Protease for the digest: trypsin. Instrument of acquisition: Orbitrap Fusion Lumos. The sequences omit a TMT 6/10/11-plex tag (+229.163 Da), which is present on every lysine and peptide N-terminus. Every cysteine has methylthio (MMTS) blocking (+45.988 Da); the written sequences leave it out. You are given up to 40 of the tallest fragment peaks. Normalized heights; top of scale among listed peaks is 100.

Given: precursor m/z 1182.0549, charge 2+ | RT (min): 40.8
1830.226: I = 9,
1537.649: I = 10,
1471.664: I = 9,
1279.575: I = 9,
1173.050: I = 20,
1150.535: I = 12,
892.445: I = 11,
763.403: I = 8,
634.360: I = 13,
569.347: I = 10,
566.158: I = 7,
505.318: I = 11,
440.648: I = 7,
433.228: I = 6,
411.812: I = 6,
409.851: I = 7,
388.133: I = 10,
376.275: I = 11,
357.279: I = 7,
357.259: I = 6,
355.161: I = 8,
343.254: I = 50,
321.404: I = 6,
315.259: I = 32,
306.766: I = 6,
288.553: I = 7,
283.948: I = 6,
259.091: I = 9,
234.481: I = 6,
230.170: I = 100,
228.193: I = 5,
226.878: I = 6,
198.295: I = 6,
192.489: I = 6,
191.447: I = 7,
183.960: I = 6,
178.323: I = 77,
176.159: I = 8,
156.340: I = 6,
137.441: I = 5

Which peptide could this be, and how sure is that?
LPEQEEEEEEEEEEK
P(correct): 99%

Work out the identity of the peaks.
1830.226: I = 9 none,
1537.649: I = 10 y10,
1471.664: I = 9 b10,
1279.575: I = 9 y8,
1173.050: I = 20 prec-H2O++,
1150.535: I = 12 y7,
892.445: I = 11 y5,
763.403: I = 8 y4,
634.360: I = 13 y3,
569.347: I = 10 b3,
566.158: I = 7 none,
505.318: I = 11 y2,
440.648: I = 7 none,
433.228: I = 6 none,
411.812: I = 6 none,
409.851: I = 7 none,
388.133: I = 10 internal-EEE,
376.275: I = 11 y1,
357.279: I = 7 none,
357.259: I = 6 none,
355.161: I = 8 internal-PEQ,
343.254: I = 50 b1,
321.404: I = 6 none,
315.259: I = 32 a1,
306.766: I = 6 none,
288.553: I = 7 none,
283.948: I = 6 none,
259.091: I = 9 none,
234.481: I = 6 none,
230.170: I = 100 cleaved tag,
228.193: I = 5 none,
226.878: I = 6 none,
198.295: I = 6 none,
192.489: I = 6 none,
191.447: I = 7 none,
183.960: I = 6 none,
178.323: I = 77 none,
176.159: I = 8 none,
156.340: I = 6 none,
137.441: I = 5 none

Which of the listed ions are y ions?
y1, y2, y3, y4, y5, y7, y8 and y10.

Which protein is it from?
Protein phosphatase 1F (Ppm1f, Q8CGA0), residues 97 to 111.

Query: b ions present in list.
b1, b3 and b10.

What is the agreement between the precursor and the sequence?
Computed m/z 1182.0549, giving 0.0 ppm error.